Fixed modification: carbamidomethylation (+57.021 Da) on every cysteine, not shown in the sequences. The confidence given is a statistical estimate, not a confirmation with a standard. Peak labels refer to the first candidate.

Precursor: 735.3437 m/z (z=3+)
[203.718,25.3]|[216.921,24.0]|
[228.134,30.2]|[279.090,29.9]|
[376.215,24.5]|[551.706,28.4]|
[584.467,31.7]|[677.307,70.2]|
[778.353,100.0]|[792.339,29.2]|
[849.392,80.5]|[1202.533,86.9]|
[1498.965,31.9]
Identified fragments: [(376.215, "y4"), (677.307, "y7"), (778.353, "y8"), (849.392, "y9"), (228.134, "internal-GK[+42.0106]")]
Best match: LMELHGEGSSSGK[+42.0106]ATGDETGAK
Match probability: 60%
Competing matches: n/a

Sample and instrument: The sample was obtained from Homo sapiens. Sample conditions: strain: HepG2; material: cells; health: hepatoblastoma; genotype: wild type; extract: lysine acetylation peptide enrichment (pan anti-Kac). Enzymatic digestion was performed using trypsin. Run on Q Exactive HF, fragmented with HCD.